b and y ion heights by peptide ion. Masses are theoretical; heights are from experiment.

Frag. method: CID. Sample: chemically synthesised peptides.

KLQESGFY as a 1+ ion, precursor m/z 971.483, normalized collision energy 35
370.2449 6.0% b3
386.1711 1.0% y3
473.2031 3.0% y4
499.2875 13.0% b4
586.3195 10.0% b5
602.2457 3.0% y5
643.3409 16.0% b6
730.3043 11.0% y6
790.4094 100.0% b7
843.3883 9.0% y7

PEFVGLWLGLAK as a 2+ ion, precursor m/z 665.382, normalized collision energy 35
218.1499 2.0% y2
227.1026 21.0% b2
331.2340 3.0% y3
374.1711 32.0% b3
388.2554 16.0% y4
473.2395 22.0% b4
501.3395 11.0% y5
530.2609 4.0% b5
552.3342 2.0% y10^2
616.8555 2.0% y11^2
643.3450 17.0% b6
687.4188 33.0% y6
800.5029 14.0% y7
829.4243 8.0% b7
857.5244 100.0% y8
942.5084 11.0% b8
956.5928 37.0% y9
999.5298 5.0% b9
1103.6611 71.0% y10
1112.6139 8.0% b10
1183.6510 6.0% b11
1232.7037 7.0% y11

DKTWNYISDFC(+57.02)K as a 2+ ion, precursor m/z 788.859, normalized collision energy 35
244.1292 9.0% b2
307.1435 14.0% y2
345.1768 12.0% b3
454.2119 57.0% y3
504.7429 2.0% b8^2
531.2562 14.0% b4
569.2388 20.0% y4
616.7739 2.0% y9^2
645.2991 10.0% b5
656.2708 75.0% y5
731.3452 71.0% y11^2
769.3549 59.0% y6
808.3624 11.0% b6
921.4465 32.0% b7
932.4182 57.0% y7
1008.4785 10.0% b8
1046.4612 73.0% y8
1123.5055 59.0% b9
1232.5405 73.0% y9
1270.5739 12.0% b10
1333.5881 100.0% y10
1430.6045 14.0% b11

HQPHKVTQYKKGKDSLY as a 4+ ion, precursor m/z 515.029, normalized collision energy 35
182.0812 15.0% y1
266.1248 20.0% b2
314.6693 15.0% b5^2
364.2036 10.0% b6^2
405.7214 20.0% y7^2
459.2580 20.0% b11^3
469.7689 65.0% y8^2
478.7567 5.0% b8^2
497.2242 10.0% y4
500.2365 15.0% b4
551.3006 10.0% y9^2
559.3057 5.0% b14^3
560.2883 20.0% b9^2
588.3164 5.0% b15^3
597.9966 10.0% y15^3
615.3299 15.0% y10^2
624.3358 20.0% b10^2
625.3192 5.0% y5
626.0111 100.0% b16^3
628.3314 5.0% b5
665.8537 20.0% y11^2
682.3406 30.0% y6
715.3879 45.0% y12^2
716.8940 10.0% b12^2
810.4356 15.0% y7
828.4475 5.0% b7

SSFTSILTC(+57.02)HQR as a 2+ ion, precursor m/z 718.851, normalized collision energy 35
303.1775 9.0% y2
322.1397 3.0% b3
407.7031 2.0% y6^2
423.1874 5.0% b4
440.2365 15.0% y3
464.2451 3.0% y7^2
507.7611 5.0% y8^2
510.2195 3.0% b5
558.2849 18.0% y9^2
600.2671 29.0% y4
623.3035 9.0% b6
631.7953 24.0% b11^2
675.3351 9.0% y11^2
701.3148 100.0% y5
736.3876 3.0% b7
814.3988 80.0% y6
837.4352 4.0% b8
927.4829 26.0% y7
997.4659 2.0% b9
1014.5150 28.0% y8
1115.5626 12.0% y9
1134.5248 10.0% b10
1262.5834 9.0% b11